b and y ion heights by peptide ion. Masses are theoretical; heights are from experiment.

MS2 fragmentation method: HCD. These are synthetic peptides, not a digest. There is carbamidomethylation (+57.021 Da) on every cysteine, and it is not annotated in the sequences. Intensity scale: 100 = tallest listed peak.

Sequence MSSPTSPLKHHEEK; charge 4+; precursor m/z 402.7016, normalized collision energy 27
147.113/10 [y1]
219.080/8 [b2]
271.632/8 [y4(2+)]
276.155/11 [y2]
306.112/3 [b3]
339.854/20 [y8(3+)]
340.162/4 [y5(2+)]
368.865/3 [y9(3+)]
401.869/1 [b11(3+)]
404.209/5 [y6(2+)]
405.198/4 [y3]
434.898/100 [y11(3+)]
460.751/10 [y7(2+)]
463.909/14 [y12(3+)]
509.277/62 [y8(2+)]
542.257/16 [y4]
552.793/40 [y9(2+)]
603.317/36 [y10(2+)]
651.844/64 [y11(2+)]
679.316/17 [y5]
695.360/2 [y12(2+)]
807.411/11 [y6]
920.495/3 [y7]
1017.548/6 [y8]
1104.580/2 [y9]

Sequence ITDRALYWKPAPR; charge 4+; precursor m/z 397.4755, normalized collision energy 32
175.119/8 [y1]
215.139/1 [b2]
220.634/11 [y4(2+)]
272.172/10 [y2]
284.682/2 [y5(2+)]
343.209/7 [y3]
440.262/100 [y4]
458.254/1 [y11(3+)]
459.253/1 [y7(2+)]
486.267/2 [b4]
491.937/5 [y12(3+)]
557.304/9 [b5]
568.357/8 [y5]
574.317/1 [b9(2+)]
670.388/1 [b6]
737.402/1 [y12(2+)]
754.436/3 [y6]
833.452/2 [b7]
917.499/1 [y7]

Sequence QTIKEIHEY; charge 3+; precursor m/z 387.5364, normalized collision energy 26
182.081/76 [y1]
230.114/7 [b2]
311.124/14 [y2]
409.706/100 [y6(2+)]
425.743/7 [b7(2+)]
448.183/74 [y3]
466.248/33 [y7(2+)]
490.264/48 [b8(2+)]
516.772/29 [y8(2+)]
561.267/39 [y4]
690.309/53 [y5]
818.404/29 [y6]

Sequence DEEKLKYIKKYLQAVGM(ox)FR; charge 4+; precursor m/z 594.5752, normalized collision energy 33
175.119/80 [y1]
245.077/61 [b2]
313.160/10 [y5(2+)]
322.187/14 [y2]
526.244/100 [y4]
544.969/9 [y13(3+)]
560.650/8 [b13(3+)]
574.322/13 [b9(2+)]
584.329/32 [b14(3+)]
614.829/10 [y10(2+)]
625.313/52 [y5]
636.359/11 [b16(3+)]
678.876/34 [y11(2+)]
696.350/61 [y6]
711.075/31 [y17(3+)]
743.393/15 [b6]
776.443/42 [b12(2+)]
816.950/14 [y13(2+)]
840.472/13 [b13(2+)]
875.991/23 [b14(2+)]
1019.541/12 [b8]

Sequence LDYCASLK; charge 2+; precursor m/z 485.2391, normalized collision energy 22
147.113/8 [y1]
229.118/58 [b2]
260.197/5 [y2]
347.229/8 [y3]
371.184/30 [y6(2+)]
392.182/6 [b3]
418.266/13 [y4]
428.697/1 [y7(2+)]
552.212/2 [b4]
578.297/26 [y5]
623.249/2 [b5]
710.281/2 [b6]
741.360/100 [y6]
823.365/1 [b7]
856.387/55 [y7]